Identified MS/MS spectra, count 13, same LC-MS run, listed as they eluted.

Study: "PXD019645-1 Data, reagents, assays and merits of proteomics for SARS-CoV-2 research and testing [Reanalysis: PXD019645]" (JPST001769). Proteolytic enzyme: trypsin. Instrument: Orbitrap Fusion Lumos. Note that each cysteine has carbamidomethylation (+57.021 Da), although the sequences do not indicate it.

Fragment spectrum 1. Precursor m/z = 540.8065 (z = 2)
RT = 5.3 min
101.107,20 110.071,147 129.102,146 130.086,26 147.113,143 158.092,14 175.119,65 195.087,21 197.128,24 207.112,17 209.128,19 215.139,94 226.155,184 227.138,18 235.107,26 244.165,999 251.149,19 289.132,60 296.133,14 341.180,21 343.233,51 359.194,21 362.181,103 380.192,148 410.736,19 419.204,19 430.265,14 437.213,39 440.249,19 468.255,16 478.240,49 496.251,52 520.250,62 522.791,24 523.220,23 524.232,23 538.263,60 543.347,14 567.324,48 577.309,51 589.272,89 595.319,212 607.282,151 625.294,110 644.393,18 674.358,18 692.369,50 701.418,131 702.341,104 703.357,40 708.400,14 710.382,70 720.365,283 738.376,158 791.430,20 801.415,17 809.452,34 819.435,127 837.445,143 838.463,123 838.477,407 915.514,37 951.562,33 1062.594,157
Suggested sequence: ELHGTSIVPK, 99%
Modifications: none
Monoisotopic mass: 1079.5975 Da
Identified fragments: 101.107 -> imm. K; 110.071 -> imm. H; 129.102 -> y1-H2O; 130.086 -> y1-NH3; 147.113 -> y1; 195.087 -> int HG; 197.128 -> int VP; 215.139 -> a2; 226.155 -> y2-H2O; 227.138 -> y2-NH3; 244.165 -> y2; 251.149 -> int LH; 296.133 -> int HGT; 343.233 -> y3; 359.194 -> int GTSI; 362.181 -> b3-H2O; 380.192 -> b3; 410.736 -> y8-H2O^2+; 419.204 -> b4-H2O; 437.213 -> b4; 520.250 -> b5-H2O; 538.263 -> b5; 543.347 -> y5; 607.282 -> b6-H2O; 625.294 -> b6; 644.393 -> y6; 701.418 -> y7; 710.382 -> a7; 720.365 -> b7-H2O; 738.376 -> b7; 809.452 -> a8; 819.435 -> b8-H2O; 837.445 -> b8; 838.477 -> y8; 951.562 -> y9

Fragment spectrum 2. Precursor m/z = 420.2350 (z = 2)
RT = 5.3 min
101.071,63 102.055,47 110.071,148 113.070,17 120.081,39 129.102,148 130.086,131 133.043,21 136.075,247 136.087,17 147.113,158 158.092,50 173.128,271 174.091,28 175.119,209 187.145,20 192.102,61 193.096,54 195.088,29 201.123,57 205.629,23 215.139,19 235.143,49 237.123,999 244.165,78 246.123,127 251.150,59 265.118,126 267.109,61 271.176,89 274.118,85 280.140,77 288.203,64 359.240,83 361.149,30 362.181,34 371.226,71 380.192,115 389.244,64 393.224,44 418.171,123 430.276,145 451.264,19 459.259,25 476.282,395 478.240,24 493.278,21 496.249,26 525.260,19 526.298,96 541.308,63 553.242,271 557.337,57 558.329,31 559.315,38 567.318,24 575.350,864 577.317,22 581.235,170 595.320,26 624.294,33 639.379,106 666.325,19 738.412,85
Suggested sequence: TYVSTIR, 99%
Modifications: none
Monoisotopic mass: 838.4549 Da
Identified fragments: 136.075 -> imm. Y; 158.092 -> y1-NH3; 175.119 -> y1; 187.145 -> int TI-CO; 215.139 -> int TI; 237.123 -> a2; 265.118 -> b2; 271.176 -> y2-NH3; 288.203 -> y2; 459.259 -> y4-NH3; 476.282 -> y4; 557.337 -> y5-H2O; 558.329 -> y5-NH3; 575.350 -> y5; 738.412 -> y6

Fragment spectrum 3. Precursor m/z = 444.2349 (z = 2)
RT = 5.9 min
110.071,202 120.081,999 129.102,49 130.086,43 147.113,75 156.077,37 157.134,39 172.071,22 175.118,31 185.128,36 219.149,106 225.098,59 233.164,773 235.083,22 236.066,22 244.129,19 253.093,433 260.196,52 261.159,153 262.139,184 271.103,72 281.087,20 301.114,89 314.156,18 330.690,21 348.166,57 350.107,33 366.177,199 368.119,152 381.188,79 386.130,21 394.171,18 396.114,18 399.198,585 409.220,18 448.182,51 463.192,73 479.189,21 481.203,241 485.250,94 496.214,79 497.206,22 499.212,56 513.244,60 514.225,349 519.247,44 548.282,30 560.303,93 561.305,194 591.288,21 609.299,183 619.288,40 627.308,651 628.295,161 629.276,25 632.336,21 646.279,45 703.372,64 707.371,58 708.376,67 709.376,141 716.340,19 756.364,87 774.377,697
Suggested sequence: LFLDHDK, 99%
Modifications: none
Monoisotopic mass: 886.4549 Da
Identified fragments: 110.071 -> imm. H; 120.081 -> imm. F; 129.102 -> y1-H2O; 130.086 -> y1-NH3; 147.113 -> y1; 225.098 -> int DH-CO; 233.164 -> a2; 244.129 -> y2-H2O; 253.093 -> int DH; 261.159 -> b2; 262.139 -> y2; 314.156 -> y5^2+; 366.177 -> int LDH; 368.119 -> int DHD; 381.188 -> y3-H2O; 399.198 -> y3; 481.203 -> int LDHD; 496.214 -> y4-H2O; 513.244 -> int FLDH; 514.225 -> y4; 609.299 -> y5-H2O; 627.308 -> y5; 756.364 -> y6-H2O; 774.377 -> y6

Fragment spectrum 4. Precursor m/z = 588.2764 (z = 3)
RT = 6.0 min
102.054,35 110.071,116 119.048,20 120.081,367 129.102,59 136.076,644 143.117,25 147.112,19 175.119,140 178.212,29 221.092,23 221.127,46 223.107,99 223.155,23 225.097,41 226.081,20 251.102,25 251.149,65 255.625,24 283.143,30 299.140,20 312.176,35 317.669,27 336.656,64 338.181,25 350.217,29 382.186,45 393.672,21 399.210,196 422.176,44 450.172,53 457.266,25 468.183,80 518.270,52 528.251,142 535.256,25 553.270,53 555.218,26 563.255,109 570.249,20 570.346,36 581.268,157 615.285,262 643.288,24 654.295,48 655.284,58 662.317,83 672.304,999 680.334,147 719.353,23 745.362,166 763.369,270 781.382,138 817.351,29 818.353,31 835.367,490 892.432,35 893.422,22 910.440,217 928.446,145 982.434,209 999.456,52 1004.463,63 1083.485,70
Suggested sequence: ENSHLVTFYGSESHR, 99%
Modifications: none
Monoisotopic mass: 1761.8071 Da
Identified fragments: 102.054 -> a1; 110.071 -> imm. H; 120.081 -> imm. F; 136.076 -> imm. Y; 175.119 -> y1; 221.092 -> int YG; 223.155 -> int HL-CO; 225.097 -> int SH; 226.081 -> b2-H2O; 251.149 -> int HL; 255.625 -> y4-H2O^2+; 299.140 -> y5-H2O^2+; 312.176 -> y2; 336.656 -> y6^2+; 338.181 -> int SHL; 350.217 -> int HLV; 382.186 -> y3-NH3; 399.210 -> y3; 450.172 -> b4-H2O; 468.183 -> b4; 528.251 -> y4; 553.270 -> a5; 563.255 -> b5-H2O; 581.268 -> b5; 615.285 -> y5; 654.295 -> y6-H2O; 655.284 -> y6-NH3; 672.304 -> y6; 680.334 -> b6; 763.369 -> b7-H2O; 781.382 -> b7; 817.351 -> y7-H2O; 835.367 -> y7; 910.440 -> b8-H2O; 928.446 -> b8; 982.434 -> y8; 1083.485 -> y9

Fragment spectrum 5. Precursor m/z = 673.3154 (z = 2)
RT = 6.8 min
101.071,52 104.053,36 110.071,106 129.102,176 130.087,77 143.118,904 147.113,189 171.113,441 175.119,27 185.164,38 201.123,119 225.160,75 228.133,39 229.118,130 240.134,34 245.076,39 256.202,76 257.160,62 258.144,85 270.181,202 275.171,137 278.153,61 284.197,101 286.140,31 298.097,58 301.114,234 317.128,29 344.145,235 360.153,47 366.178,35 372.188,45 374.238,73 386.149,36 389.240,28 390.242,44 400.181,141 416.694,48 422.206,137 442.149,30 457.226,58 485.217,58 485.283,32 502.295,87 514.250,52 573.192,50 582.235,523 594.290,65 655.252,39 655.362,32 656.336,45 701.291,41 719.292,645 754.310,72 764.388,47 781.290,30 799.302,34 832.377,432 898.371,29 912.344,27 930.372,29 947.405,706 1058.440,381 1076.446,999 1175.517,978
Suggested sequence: GIVEDIHCGSMK, 99%
Modifications: only the fixed ones
Monoisotopic mass: 1344.6166 Da
Identified fragments: 104.053 -> imm. M; 110.071 -> imm. H; 129.102 -> y1-H2O; 130.087 -> y1-NH3; 143.118 -> a2; 147.113 -> y1; 171.113 -> b2; 201.123 -> int VE-CO; 229.118 -> int VE; 245.076 -> int ED; 270.181 -> b3; 278.153 -> y2; 298.097 -> int HC; 344.145 -> int VED; 360.153 -> y6^2+; 366.178 -> int DIH; 416.694 -> y7^2+; 422.206 -> y4; 442.149 -> int HCGS; 457.226 -> int IVED; 514.250 -> b5; 582.235 -> y5; 701.291 -> y6-H2O; 719.292 -> y6; 764.388 -> b7; 832.377 -> y7; 930.372 -> y8-NH3; 947.405 -> y8; 1058.440 -> y9-H2O; 1076.446 -> y9; 1175.517 -> y10

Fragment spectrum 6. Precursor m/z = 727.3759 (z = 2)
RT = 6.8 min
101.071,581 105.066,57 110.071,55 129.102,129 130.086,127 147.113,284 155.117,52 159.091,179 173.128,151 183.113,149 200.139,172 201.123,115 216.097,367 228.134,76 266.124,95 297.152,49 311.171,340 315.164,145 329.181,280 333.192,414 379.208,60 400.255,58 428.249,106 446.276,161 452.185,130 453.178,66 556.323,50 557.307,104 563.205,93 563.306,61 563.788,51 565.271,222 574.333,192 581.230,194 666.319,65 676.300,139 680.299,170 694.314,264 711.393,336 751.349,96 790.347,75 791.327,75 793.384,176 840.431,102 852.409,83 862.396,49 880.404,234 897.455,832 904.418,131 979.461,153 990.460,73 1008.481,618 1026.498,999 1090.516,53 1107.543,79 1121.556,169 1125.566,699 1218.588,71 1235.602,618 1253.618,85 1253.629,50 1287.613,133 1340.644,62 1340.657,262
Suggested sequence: LSQVEGEHQLWK, 99%
Modifications: none
Monoisotopic mass: 1452.7361 Da
Identified fragments: 101.071 -> imm. Q; 110.071 -> imm. H; 129.102 -> y1-H2O; 130.086 -> y1-NH3; 147.113 -> y1; 159.091 -> imm. W; 173.128 -> a2; 183.113 -> b2-H2O; 200.139 -> int QV-CO; 201.123 -> b2; 216.097 -> int SQ; 228.134 -> int QV; 266.124 -> int HQ; 297.152 -> int SQV-H2O; 311.171 -> b3-H2O; 315.164 -> int SQV; 329.181 -> b3; 333.192 -> y2; 379.208 -> int HQL; 400.255 -> a4; 428.249 -> b4; 446.276 -> y3; 452.185 -> int GEHQ; 556.323 -> y4-H2O; 557.307 -> y4-NH3; 574.333 -> y4; 711.393 -> y5; 840.431 -> y6; 862.396 -> b8-H2O; 897.455 -> y7; 990.460 -> b9-H2O; 1008.481 -> b9; 1026.498 -> y8; 1121.556 -> b10; 1125.566 -> y9; 1253.629 -> y10; 1340.657 -> y11

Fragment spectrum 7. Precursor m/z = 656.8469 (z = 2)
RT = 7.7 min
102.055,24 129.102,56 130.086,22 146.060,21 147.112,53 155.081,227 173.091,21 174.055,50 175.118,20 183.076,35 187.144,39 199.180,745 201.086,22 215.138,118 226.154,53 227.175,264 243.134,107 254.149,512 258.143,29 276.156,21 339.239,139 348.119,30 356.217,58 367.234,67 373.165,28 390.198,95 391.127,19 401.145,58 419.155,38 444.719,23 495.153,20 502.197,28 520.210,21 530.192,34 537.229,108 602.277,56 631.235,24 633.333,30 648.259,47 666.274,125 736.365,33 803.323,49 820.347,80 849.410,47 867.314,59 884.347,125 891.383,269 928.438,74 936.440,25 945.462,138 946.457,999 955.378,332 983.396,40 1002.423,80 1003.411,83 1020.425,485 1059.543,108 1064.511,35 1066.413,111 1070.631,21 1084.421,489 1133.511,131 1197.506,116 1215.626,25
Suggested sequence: PGVIPSESNGLSR, 99%
Modifications: none
Monoisotopic mass: 1311.6783 Da
Identified fragments: 102.055 -> imm. E; 155.081 -> b2; 175.118 -> y1; 226.154 -> a3; 254.149 -> b3; 258.143 -> int GLS; 339.239 -> a4; 367.234 -> b4; 633.333 -> y6; 849.410 -> y8; 928.438 -> y9-H2O; 946.457 -> y9; 1059.543 -> y10; 1215.626 -> y12

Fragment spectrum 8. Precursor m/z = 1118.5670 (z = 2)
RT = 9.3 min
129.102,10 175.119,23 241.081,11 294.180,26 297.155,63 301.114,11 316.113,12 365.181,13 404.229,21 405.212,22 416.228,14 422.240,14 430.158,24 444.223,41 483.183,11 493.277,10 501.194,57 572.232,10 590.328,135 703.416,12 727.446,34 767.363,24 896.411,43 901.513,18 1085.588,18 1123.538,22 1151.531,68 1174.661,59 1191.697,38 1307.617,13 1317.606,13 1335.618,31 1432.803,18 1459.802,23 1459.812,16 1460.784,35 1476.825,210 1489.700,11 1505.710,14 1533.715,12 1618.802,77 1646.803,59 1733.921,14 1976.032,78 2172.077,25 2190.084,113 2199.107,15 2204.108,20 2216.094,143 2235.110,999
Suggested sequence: EASRPPEEPSAPSPTLPAQFK, 99%
Modifications: none
Monoisotopic mass: 2235.1172 Da
Identified fragments: 129.102 -> y1-H2O; 294.180 -> y2; 404.229 -> y3-H2O; 405.212 -> y3-NH3; 416.228 -> a4; 422.240 -> y3; 444.223 -> b4; 493.277 -> y4; 590.328 -> y5; 703.416 -> y6; 767.363 -> b7; 896.411 -> b8; 901.513 -> y8; 1085.588 -> y10; 1123.538 -> a11; 1151.531 -> b11; 1307.617 -> a13; 1317.606 -> b13-H2O; 1335.618 -> b13; 1533.715 -> b15; 1618.802 -> a16; 1646.803 -> b16

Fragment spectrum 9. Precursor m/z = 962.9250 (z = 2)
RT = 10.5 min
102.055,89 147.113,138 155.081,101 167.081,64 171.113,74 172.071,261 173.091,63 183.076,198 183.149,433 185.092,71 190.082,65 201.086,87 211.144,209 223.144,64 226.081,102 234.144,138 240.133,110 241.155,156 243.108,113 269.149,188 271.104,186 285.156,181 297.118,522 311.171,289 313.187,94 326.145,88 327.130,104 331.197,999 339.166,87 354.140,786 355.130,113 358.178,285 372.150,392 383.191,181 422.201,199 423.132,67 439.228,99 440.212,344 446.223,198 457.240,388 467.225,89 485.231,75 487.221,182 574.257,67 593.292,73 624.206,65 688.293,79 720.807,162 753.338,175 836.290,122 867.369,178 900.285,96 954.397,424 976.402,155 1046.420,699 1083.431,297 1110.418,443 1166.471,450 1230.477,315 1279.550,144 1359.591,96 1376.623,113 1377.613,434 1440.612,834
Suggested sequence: EANGLPIM[Oxidation]ESNCFDPSK, 99%
Modifications: oxidation on M8
Monoisotopic mass: 1923.8343 Da
Identified fragments: 102.055 -> a1; 147.113 -> y1; 167.081 -> int PS-H2O; 171.113 -> int GL; 172.071 -> int NG; 173.091 -> a2; 183.076 -> b2-H2O; 183.149 -> int LP-CO; 185.092 -> int PS; 201.086 -> b2; 211.144 -> int LP; 234.144 -> y2; 243.108 -> int ANG; 285.156 -> int NGL; 297.118 -> b3-H2O; 313.187 -> y3-H2O; 331.197 -> y3; 354.140 -> b4-H2O; 358.178 -> int PIM[Oxidation]; 372.150 -> b4; 423.132 -> int CFD; 446.223 -> y4; 457.240 -> a5; 467.225 -> b5-H2O; 485.231 -> b5; 487.221 -> int PIM[Oxidation]E; 574.257 -> int PIM[Oxidation]ES; 593.292 -> y5; 688.293 -> int PIM[Oxidation]ESN; 720.807 -> y12^2+; 867.369 -> y7; 954.397 -> y8; 1083.431 -> y9; 1166.471 -> y10-CH4SO; 1230.477 -> y10; 1440.612 -> y12

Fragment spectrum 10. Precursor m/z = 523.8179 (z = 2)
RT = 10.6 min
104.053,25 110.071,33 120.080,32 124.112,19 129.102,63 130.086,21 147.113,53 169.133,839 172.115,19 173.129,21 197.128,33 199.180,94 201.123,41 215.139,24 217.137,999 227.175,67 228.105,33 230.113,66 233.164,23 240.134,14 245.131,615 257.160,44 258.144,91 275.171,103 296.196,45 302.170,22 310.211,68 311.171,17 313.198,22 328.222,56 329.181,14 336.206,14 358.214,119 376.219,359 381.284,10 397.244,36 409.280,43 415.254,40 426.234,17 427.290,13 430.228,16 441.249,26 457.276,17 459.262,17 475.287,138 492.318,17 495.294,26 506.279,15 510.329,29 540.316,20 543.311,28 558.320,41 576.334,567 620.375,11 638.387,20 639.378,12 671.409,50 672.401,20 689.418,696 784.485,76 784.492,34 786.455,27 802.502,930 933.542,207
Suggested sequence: LMILTVTQK, 99%
Modifications: none
Monoisotopic mass: 1045.6206 Da
Identified fragments: 104.053 -> imm. M; 129.102 -> y1-H2O; 130.086 -> y1-NH3; 147.113 -> y1; 173.129 -> int TV-CO; 197.128 -> int LT-H2O; 199.180 -> int IL-CO; 201.123 -> int TV; 215.139 -> int LT; 217.137 -> a2; 227.175 -> int IL; 230.113 -> int TQ; 245.131 -> b2; 257.160 -> y2-H2O; 258.144 -> y2-NH3; 275.171 -> y2; 302.170 -> int TVT; 310.211 -> int ILT-H2O; 311.171 -> int VTQ-H2O; 328.222 -> int ILT; 329.181 -> int VTQ; 336.206 -> y6-H2O^2+; 358.214 -> b3; 376.219 -> y3; 415.254 -> int LTVT; 427.290 -> int ILTV; 430.228 -> int TVTQ; 457.276 -> y4-H2O; 459.262 -> int MILT; 475.287 -> y4; 558.320 -> y5-H2O; 576.334 -> y5; 671.409 -> b6; 689.418 -> y6; 784.492 -> y7-H2O; 802.502 -> y7; 933.542 -> y8

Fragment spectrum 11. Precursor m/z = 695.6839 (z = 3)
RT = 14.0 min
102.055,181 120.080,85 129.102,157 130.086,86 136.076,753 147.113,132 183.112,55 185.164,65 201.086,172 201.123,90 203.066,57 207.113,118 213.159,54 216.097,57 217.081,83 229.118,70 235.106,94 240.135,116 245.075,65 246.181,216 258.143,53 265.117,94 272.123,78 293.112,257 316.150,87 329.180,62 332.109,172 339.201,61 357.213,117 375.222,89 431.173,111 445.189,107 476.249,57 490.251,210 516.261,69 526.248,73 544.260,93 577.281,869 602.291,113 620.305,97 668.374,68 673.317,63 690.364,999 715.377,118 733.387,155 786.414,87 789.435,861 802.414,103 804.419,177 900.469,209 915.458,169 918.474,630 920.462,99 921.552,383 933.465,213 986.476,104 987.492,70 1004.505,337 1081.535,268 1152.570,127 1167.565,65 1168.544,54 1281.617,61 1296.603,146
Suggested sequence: EKFSQLAEAYEVLSDEVK, 99%
Modifications: none
Monoisotopic mass: 2084.0314 Da
Identified fragments: 102.055 -> a1; 120.080 -> imm. F; 129.102 -> y1-H2O; 130.086 -> y1-NH3; 136.076 -> imm. Y; 147.113 -> y1; 183.112 -> int LS-H2O; 185.164 -> int VL-CO; 201.086 -> int AE; 201.123 -> int LS; 203.066 -> int SD; 207.113 -> int FS-CO; 213.159 -> int VL; 216.097 -> int SQ; 217.081 -> int DE-CO; 229.118 -> int EV; 235.106 -> int FS; 240.135 -> b2-H2O; 245.075 -> int DE; 246.181 -> y2; 258.143 -> b2; 265.117 -> int YE-CO; 272.123 -> int AEA; 293.112 -> int YE; 316.150 -> int LSD; 329.180 -> int SQL; 332.109 -> int SDE; 357.213 -> y3-H2O; 375.222 -> y3; 431.173 -> int SDEV; 445.189 -> int LSDE; 476.249 -> int FSQL; 490.251 -> y4; 577.281 -> y5; 602.291 -> b5-H2O; 620.305 -> b5; 690.364 -> y6; 715.377 -> b6-H2O; 733.387 -> b6; 786.414 -> b7-H2O; 789.435 -> y7; 804.419 -> b7; 900.469 -> y8-H2O; 915.458 -> b8-H2O; 918.474 -> y8; 933.465 -> b8; 1004.505 -> b9; 1081.535 -> y9; 1152.570 -> y10; 1167.565 -> b10; 1281.617 -> y11; 1296.603 -> b11

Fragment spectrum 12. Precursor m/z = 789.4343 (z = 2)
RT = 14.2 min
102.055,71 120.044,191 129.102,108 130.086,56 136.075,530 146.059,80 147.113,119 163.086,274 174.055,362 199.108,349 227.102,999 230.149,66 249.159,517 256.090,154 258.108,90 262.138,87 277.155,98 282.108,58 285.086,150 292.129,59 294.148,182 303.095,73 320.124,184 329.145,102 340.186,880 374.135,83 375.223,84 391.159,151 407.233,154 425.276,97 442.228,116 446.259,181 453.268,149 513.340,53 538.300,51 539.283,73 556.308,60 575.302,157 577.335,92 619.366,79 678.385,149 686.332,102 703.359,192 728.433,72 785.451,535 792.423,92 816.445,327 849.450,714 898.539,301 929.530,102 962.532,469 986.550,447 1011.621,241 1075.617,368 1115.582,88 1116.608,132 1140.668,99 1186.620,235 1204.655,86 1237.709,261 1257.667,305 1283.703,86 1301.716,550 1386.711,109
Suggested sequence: YLPELLGNTGLLM[Oxidation]K, 99%
Modifications: oxidation on M13
Monoisotopic mass: 1576.8535 Da
Identified fragments: 102.055 -> imm. E; 129.102 -> y1-H2O; 130.086 -> y1-NH3; 136.075 -> imm. Y; 147.113 -> y1; 230.149 -> y2-CH4SO; 249.159 -> a2; 277.155 -> b2; 294.148 -> y2; 340.186 -> int LPE; 407.233 -> y3; 453.268 -> int LPEL; 513.340 -> y5-CH4SO; 577.335 -> y5; 678.385 -> y6; 728.433 -> y7-CH4SO; 785.451 -> y8-CH4SO; 792.423 -> y7; 849.450 -> y8; 898.539 -> y9-CH4SO; 962.532 -> y9; 1011.621 -> y10-CH4SO; 1075.617 -> y10; 1140.668 -> y11-CH4SO; 1204.655 -> y11; 1237.709 -> y12-CH4SO; 1283.703 -> y12-H2O; 1301.716 -> y12

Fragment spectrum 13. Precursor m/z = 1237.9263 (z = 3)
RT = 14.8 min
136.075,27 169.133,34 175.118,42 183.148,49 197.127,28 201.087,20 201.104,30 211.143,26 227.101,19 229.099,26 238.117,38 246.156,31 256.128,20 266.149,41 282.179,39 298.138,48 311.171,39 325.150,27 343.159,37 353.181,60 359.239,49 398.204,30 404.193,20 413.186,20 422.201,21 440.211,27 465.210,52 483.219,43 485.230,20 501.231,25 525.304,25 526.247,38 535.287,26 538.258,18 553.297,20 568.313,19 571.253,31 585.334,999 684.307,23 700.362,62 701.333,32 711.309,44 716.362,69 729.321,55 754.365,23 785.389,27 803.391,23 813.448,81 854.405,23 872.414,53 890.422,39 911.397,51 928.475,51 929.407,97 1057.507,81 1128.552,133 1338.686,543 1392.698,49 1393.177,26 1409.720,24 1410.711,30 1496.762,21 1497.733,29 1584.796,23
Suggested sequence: AEPMPSASSAPPASSLYSSPVNSSAPLAEDIDPELAR, 90%
Modifications: none
Monoisotopic mass: 3710.7622 Da
Identified fragments: 136.075 -> imm. Y; 169.133 -> int PV-CO; 175.118 -> y1; 183.148 -> int PL-CO; 197.127 -> int PV; 201.087 -> b2; 201.104 -> int PM-CO; 211.143 -> int PL; 227.101 -> int EP; 229.099 -> int PM; 238.117 -> int PSA-H2O; 246.156 -> y2; 256.128 -> int PSA; 266.149 -> int APP; 282.179 -> int APL; 298.138 -> b3; 311.171 -> int PVN; 343.159 -> int PSAS; 353.181 -> int SAPP; 359.239 -> y3; 398.204 -> int SPVN; 413.186 -> int PMPS; 440.211 -> int PPASS; 501.231 -> int PSASSA; 526.247 -> int PLAED; 553.297 -> int PPASSL; 568.313 -> y5-NH3; 571.253 -> int PMPSAS; 585.334 -> y5; 684.307 -> b7; 700.362 -> y6; 813.448 -> y7; 911.397 -> b10-H2O; 928.475 -> y8; 929.407 -> b10; 1057.507 -> y9; 1128.552 -> y10; 1338.686 -> y12; 1392.698 -> y13-NH3; 1409.720 -> y13; 1496.762 -> y14; 1584.796 -> y32-H2O^2+